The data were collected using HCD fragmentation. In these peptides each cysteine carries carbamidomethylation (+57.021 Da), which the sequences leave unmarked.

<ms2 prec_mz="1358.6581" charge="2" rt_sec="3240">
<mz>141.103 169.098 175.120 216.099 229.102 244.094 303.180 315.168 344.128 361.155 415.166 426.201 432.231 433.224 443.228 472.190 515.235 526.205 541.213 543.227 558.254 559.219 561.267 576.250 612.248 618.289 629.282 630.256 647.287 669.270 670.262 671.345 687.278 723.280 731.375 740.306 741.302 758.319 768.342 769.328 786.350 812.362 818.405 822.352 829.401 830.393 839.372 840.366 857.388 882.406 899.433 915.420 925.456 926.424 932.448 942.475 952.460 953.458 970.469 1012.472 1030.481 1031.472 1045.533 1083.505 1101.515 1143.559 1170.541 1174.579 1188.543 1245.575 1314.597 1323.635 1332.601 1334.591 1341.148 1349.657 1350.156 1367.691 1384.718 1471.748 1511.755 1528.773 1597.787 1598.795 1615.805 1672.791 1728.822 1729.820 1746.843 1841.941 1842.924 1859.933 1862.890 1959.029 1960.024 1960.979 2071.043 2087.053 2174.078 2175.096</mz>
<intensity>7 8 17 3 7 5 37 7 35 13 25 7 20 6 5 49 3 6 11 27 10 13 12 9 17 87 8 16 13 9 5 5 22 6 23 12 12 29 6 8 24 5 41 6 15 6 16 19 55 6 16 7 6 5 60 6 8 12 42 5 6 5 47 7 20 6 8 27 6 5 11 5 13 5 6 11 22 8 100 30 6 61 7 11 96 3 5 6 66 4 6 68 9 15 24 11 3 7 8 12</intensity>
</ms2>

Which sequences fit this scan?
APMN(+0.98)QSQVLMSGSPLELNSLGEEQR (confidence 95%)

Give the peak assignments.
175.120: y1
303.180: y2
561.267: y4
618.289: y5
731.375: y6
818.405: y7
932.448: y8
1045.533: y9
1174.579: y10
1384.718: y12
1471.748: y13
1528.773: y14
1615.805: y15
1746.843: y16
1859.933: y17
2087.053: y19
2174.078: y20
169.098: b2
415.166: b4
543.227: b5
630.256: b6
758.319: b7
857.388: b8
970.469: b9
1101.515: b10
1188.543: b11
1245.575: b12
1332.601: b13
915.420: y8-NH3
1367.691: y12-NH3
1511.755: y14-NH3
1597.787: y15-H2O
1728.822: y16-H2O
1729.820: y16-NH3
526.205: b5-NH3
612.248: b6-H2O
740.306: b7-H2O
839.372: b8-H2O
840.366: b8-NH3
952.460: b9-H2O
1083.505: b10-H2O
1170.541: b11-H2O
1314.597: b13-H2O
141.103: a2
515.235: a5
942.475: a9
1349.657: prec-H2O^2
1350.156: prec-NH3^2
216.099: int. QS
229.102: int. PM
244.094: int. N(+0.98)Q
315.168: int. SQV
344.128: int. PMN(+0.98)
443.228: int. QSQV
472.190: int. PMN(+0.98)Q
559.219: int. PMN(+0.98)QS
687.278: int. PMN(+0.98)QSQ
1598.795: y15-H2O+i
2175.096: y20+i

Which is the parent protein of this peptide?
Cadherin-8 (CDH8, P55286), residues 30 to 54.

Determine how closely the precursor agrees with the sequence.
Computed m/z 1358.6495, giving +6.4 ppm error.

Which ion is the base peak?
m/z 1384.718, ion y12, the last 12 residues (PLELNSLGEEQR), charge 1+.